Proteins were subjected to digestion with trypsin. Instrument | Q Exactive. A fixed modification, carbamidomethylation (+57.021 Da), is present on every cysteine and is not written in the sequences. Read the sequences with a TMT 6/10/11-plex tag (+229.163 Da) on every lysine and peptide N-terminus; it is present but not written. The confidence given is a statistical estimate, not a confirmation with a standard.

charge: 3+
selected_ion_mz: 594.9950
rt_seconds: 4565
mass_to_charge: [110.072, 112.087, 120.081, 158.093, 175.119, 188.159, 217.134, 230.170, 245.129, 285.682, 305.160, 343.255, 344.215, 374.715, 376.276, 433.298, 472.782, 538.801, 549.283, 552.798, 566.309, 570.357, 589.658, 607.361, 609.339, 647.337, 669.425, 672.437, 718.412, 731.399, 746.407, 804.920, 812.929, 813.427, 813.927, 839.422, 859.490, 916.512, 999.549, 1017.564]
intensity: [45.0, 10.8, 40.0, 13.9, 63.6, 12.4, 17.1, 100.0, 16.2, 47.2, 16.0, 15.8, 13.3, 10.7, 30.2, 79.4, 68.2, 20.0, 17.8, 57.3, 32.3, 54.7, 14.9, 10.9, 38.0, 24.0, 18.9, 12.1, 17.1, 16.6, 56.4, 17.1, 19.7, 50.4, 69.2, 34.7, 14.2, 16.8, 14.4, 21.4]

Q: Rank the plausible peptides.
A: NQKDCIPFFR
Conf.: 99%

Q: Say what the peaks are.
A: 175.119 y1, 566.309 y4, 839.422 y6, 344.215 b1, 472.782 b4²⁺, 552.798 b5²⁺, 609.339 b6²⁺, 731.399 b8²⁺, 158.093 y1-NH3, 305.160 y2-NH3, 549.283 y4-NH3, 746.407 KDCI internal, 112.087 imm R-NH3, 120.081 imm F, 230.170 tag ion

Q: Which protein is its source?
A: Myeloperoxidase (Mpo, P11247), residues 279 to 288.

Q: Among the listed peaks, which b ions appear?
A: b1, b4, b5, b6 and b8.

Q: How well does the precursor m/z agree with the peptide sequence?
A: Error -1.2 ppm vs. calculated m/z 594.9957.

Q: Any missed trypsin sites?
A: Number missed: 1, directly after K3.